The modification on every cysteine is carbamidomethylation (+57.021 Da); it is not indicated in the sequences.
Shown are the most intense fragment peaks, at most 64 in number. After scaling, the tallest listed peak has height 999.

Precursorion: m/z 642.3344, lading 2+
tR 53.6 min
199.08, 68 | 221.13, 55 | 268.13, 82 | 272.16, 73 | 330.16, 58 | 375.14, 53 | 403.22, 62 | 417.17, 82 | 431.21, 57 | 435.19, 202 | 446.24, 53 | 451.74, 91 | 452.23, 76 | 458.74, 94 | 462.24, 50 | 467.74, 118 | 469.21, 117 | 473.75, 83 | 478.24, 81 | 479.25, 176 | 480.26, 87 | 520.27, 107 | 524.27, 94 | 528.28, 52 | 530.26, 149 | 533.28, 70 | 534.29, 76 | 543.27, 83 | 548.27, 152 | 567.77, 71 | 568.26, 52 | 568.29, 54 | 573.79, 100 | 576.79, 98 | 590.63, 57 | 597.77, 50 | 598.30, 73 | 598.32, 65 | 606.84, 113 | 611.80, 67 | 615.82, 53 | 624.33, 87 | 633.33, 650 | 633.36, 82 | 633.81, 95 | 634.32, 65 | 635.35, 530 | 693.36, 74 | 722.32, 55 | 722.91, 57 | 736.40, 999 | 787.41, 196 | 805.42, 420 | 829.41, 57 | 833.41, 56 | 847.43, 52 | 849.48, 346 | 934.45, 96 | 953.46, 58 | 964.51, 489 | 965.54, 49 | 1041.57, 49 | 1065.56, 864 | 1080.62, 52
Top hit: AFTDLTRPYSL
Confidence in the match: confident
Competing matches: none close
Formula: C59H90N14O18
Error: -1.2 ppm
Intensity explained: 66%
Bond coverage: 9 of 10
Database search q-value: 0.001
Taxon: Bos taurus
Peptide ends: one end was not made by the enzyme
Stretches of unproven order: A1-F2
Assignments:
736.40: y6
1065.56: y9
633.33: prec-H2O++
635.35: y5
964.51: y8
805.42: b7
849.48: y7
435.19: b4
787.41: b7-H2O
479.25: y4
548.27: b5
530.26: b5-H2O
576.79: b10++
633.81: prec-NH3++
524.27: b9-H2O++
451.74: b8++
473.75: y8-H2O++
417.17: b4-H2O
598.30: y10-NH3++
533.28: b9++
403.22: b7++

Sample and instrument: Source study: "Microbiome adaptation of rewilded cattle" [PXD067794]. In terms of species, the sample is from Bos taurus. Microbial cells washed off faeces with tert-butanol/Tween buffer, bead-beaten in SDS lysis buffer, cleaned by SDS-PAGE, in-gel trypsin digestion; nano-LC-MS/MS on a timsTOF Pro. Protease: trypsin. Measurements were performed with timsTOF Pro as the instrument.